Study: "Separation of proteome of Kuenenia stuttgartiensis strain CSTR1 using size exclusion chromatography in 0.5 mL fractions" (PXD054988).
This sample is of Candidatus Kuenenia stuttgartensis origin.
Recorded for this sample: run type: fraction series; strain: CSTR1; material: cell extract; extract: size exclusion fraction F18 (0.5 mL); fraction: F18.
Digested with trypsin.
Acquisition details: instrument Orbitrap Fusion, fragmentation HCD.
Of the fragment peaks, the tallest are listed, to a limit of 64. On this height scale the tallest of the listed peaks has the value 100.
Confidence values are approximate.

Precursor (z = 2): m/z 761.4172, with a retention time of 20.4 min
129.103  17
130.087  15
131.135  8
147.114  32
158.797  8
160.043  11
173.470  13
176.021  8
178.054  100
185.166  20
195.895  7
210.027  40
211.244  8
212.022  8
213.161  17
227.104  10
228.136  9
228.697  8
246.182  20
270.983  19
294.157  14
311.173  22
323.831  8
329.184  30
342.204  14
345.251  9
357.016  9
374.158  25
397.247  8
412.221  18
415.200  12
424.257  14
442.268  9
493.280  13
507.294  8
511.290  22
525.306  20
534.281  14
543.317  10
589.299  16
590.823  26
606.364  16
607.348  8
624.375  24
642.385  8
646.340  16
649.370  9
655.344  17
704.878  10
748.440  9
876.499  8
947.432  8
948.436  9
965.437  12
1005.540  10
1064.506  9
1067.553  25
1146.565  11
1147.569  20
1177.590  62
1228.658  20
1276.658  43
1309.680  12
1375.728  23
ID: LVEIH(+57.02)VQEGDVVK (0.90)
Mods: carbamidomethylation on H5
Formula: C67H112N18O22
Calculated monoisotopic mass: 1520.8199 Da
Explained intensity: 44%
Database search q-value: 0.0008
Measured neutral mass: 1520.820 Da
Stretches of unproven order: G9-D10
Peak identities:
129.103  17 (y1-H2O)
130.087  15 (y1-NH3)
131.135  8 (?)
147.114  32 (y1)
158.797  8 (?)
160.043  11 (?)
173.470  13 (?)
176.021  8 (?)
178.054  100 (?)
185.166  20 (a2)
195.895  7 (?)
210.027  40 (?)
211.244  8 (?)
212.022  8 (?)
213.161  17 (b2)
227.104  10 (?)
228.136  9 (internal VQ)
228.697  8 (?)
246.182  20 (y2)
270.983  19 (?)
294.157  14 (internal H(+57.02)V)
311.173  22 (?)
323.831  8 (?)
329.184  30 (?)
342.204  14 (b3)
345.251  9 (y3)
357.016  9 (?)
374.158  25 (?)
397.247  8 (?)
412.221  18 (?)
415.200  12 (?)
424.257  14 (?)
442.268  9 (y4-H2O)
493.280  13 (?)
507.294  8 (?)
511.290  22 (?)
525.306  20 (?)
534.281  14 (y9²⁺)
543.317  10 (?)
589.299  16 (b10²⁺)
590.823  26 (y10²⁺)
606.364  16 (?)
607.348  8 (?)
624.375  24 (?)
642.385  8 (?)
646.340  16 (y6)
649.370  9 (b5)
655.344  17 (y11²⁺)
704.878  10 (y12²⁺)
748.440  9 (b6)
876.499  8 (b7)
947.432  8 (?)
948.436  9 (?)
965.437  12 (?)
1005.540  10 (b8)
1064.506  9 (?)
1067.553  25 (y9)
1146.565  11 (?)
1147.569  20 (?)
1177.590  62 (b10)
1228.658  20 (?)
1276.658  43 (b11)
1309.680  12 (y11)
1375.728  23 (b12)